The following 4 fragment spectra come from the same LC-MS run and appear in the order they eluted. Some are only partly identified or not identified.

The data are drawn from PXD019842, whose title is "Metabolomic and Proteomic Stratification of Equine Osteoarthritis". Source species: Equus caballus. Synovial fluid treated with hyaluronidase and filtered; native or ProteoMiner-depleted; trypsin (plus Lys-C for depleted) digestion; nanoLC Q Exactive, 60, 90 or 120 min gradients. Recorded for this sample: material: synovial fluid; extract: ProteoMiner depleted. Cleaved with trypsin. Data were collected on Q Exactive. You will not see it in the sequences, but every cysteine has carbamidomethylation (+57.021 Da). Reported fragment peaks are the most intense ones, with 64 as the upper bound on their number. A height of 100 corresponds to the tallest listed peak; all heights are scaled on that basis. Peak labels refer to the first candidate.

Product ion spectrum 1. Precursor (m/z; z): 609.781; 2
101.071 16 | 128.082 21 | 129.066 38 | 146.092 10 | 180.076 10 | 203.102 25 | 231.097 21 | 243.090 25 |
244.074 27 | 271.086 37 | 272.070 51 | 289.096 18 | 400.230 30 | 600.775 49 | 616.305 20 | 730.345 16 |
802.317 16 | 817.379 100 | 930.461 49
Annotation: 101.07 = a1, 129.07 = int AG, 271.09 = b2-H2O, 272.07 = b2-NH3, 289.10 = b2, 400.23 = y4, 600.78 = precursor-H2O 2+, 616.31 = y6, 730.35 = y7, 817.38 = y8, 930.46 = y9
Peptide call: QCISNSEAGPR
Estimated confidence: 99%

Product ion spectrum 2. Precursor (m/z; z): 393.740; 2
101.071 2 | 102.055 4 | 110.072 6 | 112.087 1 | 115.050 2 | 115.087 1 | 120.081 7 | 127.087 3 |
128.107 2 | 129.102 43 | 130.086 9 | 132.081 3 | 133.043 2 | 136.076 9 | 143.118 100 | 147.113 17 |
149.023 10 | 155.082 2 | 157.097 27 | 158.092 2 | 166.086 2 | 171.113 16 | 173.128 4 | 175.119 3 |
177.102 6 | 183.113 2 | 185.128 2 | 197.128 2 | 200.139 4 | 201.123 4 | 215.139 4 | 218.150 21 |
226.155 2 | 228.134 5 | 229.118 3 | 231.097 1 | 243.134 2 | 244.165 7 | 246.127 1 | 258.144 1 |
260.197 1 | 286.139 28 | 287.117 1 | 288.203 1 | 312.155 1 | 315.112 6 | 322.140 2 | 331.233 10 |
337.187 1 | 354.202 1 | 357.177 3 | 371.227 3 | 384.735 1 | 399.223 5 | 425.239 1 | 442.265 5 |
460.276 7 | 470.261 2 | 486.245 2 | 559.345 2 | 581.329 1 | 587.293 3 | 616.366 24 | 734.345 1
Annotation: 102.06 = imm. E, 129.10 = y1-H2O, 130.09 = y1-NH3, 143.12 = a2, 147.11 = y1, 157.10 = int GV, 171.11 = b2, 185.13 = int IA, 200.14 = a3, 201.12 = y2-NH3, 215.14 = int EI-CO, 218.15 = y2, 228.13 = b3, 229.12 = int VE, 243.13 = int EI, 286.14 = int GVE, 331.23 = y3, 384.74 = precursor-H2O 2+, 399.22 = int LGVE, 442.27 = y4-H2O, 460.28 = y4, 559.35 = y5, 616.37 = y6
Peptide call: GLGVEIAK
Estimated confidence: 98%
Protein match: Ubiquitin-like modifier-activating enzyme 1 (UBA1, A0A9L0SGW6)

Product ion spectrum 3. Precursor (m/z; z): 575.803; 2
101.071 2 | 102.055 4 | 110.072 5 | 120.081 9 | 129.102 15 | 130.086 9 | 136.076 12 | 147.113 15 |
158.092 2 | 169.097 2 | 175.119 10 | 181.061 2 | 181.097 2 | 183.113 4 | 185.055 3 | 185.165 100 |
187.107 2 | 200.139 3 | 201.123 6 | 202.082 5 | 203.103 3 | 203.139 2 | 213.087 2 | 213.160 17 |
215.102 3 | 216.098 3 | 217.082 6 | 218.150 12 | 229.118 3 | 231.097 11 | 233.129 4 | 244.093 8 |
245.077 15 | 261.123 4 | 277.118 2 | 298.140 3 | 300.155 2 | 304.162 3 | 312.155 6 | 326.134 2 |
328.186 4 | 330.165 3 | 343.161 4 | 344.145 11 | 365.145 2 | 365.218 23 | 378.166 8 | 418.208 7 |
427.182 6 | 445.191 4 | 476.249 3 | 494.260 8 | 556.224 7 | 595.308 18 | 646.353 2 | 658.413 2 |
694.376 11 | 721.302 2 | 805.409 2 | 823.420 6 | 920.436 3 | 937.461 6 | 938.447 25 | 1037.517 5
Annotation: none
Peptide call: unknown

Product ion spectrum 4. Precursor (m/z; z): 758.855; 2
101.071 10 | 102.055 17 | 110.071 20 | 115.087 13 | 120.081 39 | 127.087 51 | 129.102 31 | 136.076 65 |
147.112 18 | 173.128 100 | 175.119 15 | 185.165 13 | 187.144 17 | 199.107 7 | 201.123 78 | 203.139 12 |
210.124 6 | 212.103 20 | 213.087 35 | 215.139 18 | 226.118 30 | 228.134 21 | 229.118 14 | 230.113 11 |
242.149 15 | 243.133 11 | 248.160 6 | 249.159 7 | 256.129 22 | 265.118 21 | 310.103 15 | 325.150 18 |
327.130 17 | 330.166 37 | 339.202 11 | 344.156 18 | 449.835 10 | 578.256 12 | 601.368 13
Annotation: none
Peptide call: no confident match